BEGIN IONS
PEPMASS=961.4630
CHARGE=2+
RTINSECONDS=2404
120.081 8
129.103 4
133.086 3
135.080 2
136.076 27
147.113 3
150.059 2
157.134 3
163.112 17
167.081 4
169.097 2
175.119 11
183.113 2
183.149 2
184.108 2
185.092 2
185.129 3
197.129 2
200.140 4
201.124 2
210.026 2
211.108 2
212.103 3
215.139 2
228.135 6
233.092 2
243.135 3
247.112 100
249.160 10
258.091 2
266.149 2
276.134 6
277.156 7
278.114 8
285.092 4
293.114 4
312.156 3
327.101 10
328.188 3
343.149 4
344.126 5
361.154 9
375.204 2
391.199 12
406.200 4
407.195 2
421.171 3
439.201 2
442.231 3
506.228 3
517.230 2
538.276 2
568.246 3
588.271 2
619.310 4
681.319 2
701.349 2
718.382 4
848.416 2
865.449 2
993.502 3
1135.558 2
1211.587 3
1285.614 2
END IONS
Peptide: LYNLDVFQYELYNPM (confidence 99%)
PTMs: none
Elemental formula: C91H128N18O26S
Calculated monoisotopic mass: 1920.8968 Da
Share of listed intensity explained: 70%
Bonds covered: 10 of 14
Taxon: Homo sapiens
Measured neutral mass: 1920.911 Da
Stretches of unproven order: L1-Y2, L4-D5, Y9-E10, L11-Y12
Interpreted peaks:
120.081 immonium F
136.076 immonium Y
150.059 y1
184.108 int. NP-CO
200.140 int. NL-CO
212.103 int. NP
215.139 int. EL-CO
228.135 int. NL
243.135 int. EL
247.112 y2
249.160 a2
276.134 int. FQ
277.156 b2
278.114 int. YN
293.114 int. YE
328.188 int. LDV
344.126 y3-NH3
361.154 y3
375.204 int. VFQ
391.199 b3
406.200 int. YEL
421.171 int. QYE
439.201 int. FQY
442.231 int. NLDV
506.228 int. YNLD
568.246 int. FQYE
619.310 b5
701.349 b6-NH3
718.382 b6
848.416 b7-NH3
865.449 b7
993.502 b8
1285.614 b10

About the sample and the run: Sample source (organism): Homo sapiens. Conditions of this sample: strain: Panc-1; material: pancreatic ductal adenocarcinoma cells; treatment: pull-down with bait Flag-PAI-1; extract: anti-Flag immunoprecipitate. The digestion used trypsin. Fragment spectra were generated by HCD and measured on Q Exactive Plus.